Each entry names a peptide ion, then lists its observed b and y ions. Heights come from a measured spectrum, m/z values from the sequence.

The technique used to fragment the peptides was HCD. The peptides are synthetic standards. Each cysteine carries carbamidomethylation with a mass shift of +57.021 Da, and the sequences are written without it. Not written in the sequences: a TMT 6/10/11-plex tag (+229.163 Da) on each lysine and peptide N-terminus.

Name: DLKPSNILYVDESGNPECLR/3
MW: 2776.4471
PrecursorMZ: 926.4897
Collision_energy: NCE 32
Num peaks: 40
175.119 8 y(1)
288.203 2 y(2)
345.197 8 b(1)
408.273 14 b(3)(2+)
448.234 7 y(3)
456.800 2 b(4)(2+)
458.281 3 b(2)
500.316 5 b(5)(2+)
557.337 48 b(6)(2+)
577.276 1 y(4)
613.879 70 b(7)(2+)
670.421 100 b(8)(2+)
674.329 19 y(5)
751.953 54 b(9)(2+)
788.372 4 y(6)
801.487 24 b(10)(2+)
815.539 8 b(3)
845.393 12 y(7)
859.000 35 b(11)(2+)
923.522 13 b(12)(2+)
932.425 19 y(8)
933.439 7 y(16)(2+)
967.038 6 b(13)(2+)
995.549 4 b(14)(2+)
1052.570 13 b(15)(2+)
1061.468 24 y(9)
1113.667 4 b(6)
1160.594 3 y(18)(2+)
1165.618 2 b(17)(2+)
1176.495 32 y(10)
1217.136 5 y(19)(2+)
1226.751 3 b(7)
1275.563 25 y(11)
1302.175 3 b(19)(2+)
1339.835 4 b(8)
1438.627 26 y(12)
1502.898 2 b(9)
1551.711 11 y(13)
1664.795 3 y(14)
1962.923 2 y(17)

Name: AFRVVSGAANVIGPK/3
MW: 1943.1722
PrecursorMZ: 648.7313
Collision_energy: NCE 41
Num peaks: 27
237.168 15 y(2)(2+)
265.679 2 y(3)(2+)
301.207 3 b(1)
302.692 7 b(3)(2+)
352.226 1 b(4)(2+)
376.276 45 y(1)
401.760 2 b(5)(2+)
445.276 2 b(6)(2+)
448.276 2 b(2)
473.328 46 y(2)
473.787 6 b(7)(2+)
509.306 18 b(8)(2+)
530.350 91 y(3)
544.824 30 b(9)(2+)
601.846 100 b(10)(2+)
604.377 2 b(3)
643.434 31 y(4)
651.380 13 b(11)(2+)
707.922 2 b(12)(2+)
736.433 1 b(13)(2+)
742.502 3 y(5)
856.545 1 y(6)
946.567 1 b(7)
1017.604 3 b(8)
1088.641 5 b(9)
1202.684 11 b(10)
1301.753 1 b(11)

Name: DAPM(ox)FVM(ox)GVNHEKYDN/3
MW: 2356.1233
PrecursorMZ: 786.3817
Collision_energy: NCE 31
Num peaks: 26
133.061 3 y(1)
345.197 54 b(1)
416.234 80 b(2)
513.287 5 b(3)
517.759 100 y(6)(2+)
574.780 71 y(7)(2+)
624.315 17 y(8)(2+)
652.825 63 y(9)(2+)
660.322 93 b(4)
726.343 31 y(10)(2+)
730.847 27 b(11)(2+)
768.409 85 y(4)
775.877 12 y(11)(2+)
795.368 20 b(12)(2+)
807.391 73 b(5)
897.452 68 y(5)
906.459 46 b(6)
971.455 12 y(14)(2+)
1034.510 42 y(6)
1053.495 10 b(7)
1110.516 8 b(8)
1148.553 49 y(7)
1209.585 7 b(9)
1304.643 19 y(9)
1323.627 5 b(10)
1451.679 8 y(10)

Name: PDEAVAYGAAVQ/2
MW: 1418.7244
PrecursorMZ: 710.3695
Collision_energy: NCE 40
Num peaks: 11
147.076 61 y(1)
246.145 18 y(2)
442.250 18 b(2)
571.292 22 b(3)
642.330 59 b(4)
741.398 65 b(5)
812.435 100 b(6)
975.498 12 b(7)
1032.520 27 b(8)
1103.557 14 b(9)
1174.594 4 b(10)

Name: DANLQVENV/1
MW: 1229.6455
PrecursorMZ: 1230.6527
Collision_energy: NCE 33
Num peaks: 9
345.197 15 b(1)
416.234 13 b(2)
530.277 54 b(3)
643.361 50 b(4)
771.420 100 b(5)
870.488 37 b(6)
886.463 4 y(8)
999.531 30 b(7)
1113.574 12 b(8)

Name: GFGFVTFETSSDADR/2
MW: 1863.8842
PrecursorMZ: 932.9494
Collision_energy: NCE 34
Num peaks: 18
175.119 92 y(1)
287.192 22 b(1)
361.183 100 y(3)
434.260 25 b(2)
491.282 20 b(3)
638.350 45 b(4)
737.418 40 b(5)
751.322 23 y(7)
838.466 28 b(6)
985.534 14 b(7)
1027.433 12 y(9)
1114.577 29 b(8)
1128.480 34 y(10)
1215.625 17 b(9)
1227.549 19 y(11)
1431.639 18 y(13)
1504.716 28 b(12)
1690.780 25 b(14)

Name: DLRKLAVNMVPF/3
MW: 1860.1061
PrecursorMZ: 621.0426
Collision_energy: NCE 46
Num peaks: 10
166.086 3 y(1)
263.139 100 y(2)
345.197 37 b(1)
458.281 3 b(2)
486.324 6 b(4)(2+)
542.866 10 b(5)(2+)
578.384 31 b(6)(2+)
627.919 18 b(7)(2+)
684.940 95 b(8)(2+)
750.460 3 b(9)(2+)

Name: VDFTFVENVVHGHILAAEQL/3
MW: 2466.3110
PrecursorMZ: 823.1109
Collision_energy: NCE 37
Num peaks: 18
132.102 12 y(1)
260.160 14 y(2)
329.239 15 b(1)
444.266 28 b(2)
692.382 27 b(4)
758.904 19 b(11)(2+)
787.414 38 b(12)(2+)
839.450 48 b(5)
855.944 100 b(13)(2+)
888.476 16 y(16)(2+)
912.486 35 b(14)(2+)
938.518 33 b(6)
969.028 24 b(15)(2+)
1004.546 22 b(16)(2+)
1067.561 19 b(7)
1181.604 16 b(8)
1280.672 24 b(9)
1379.741 28 b(10)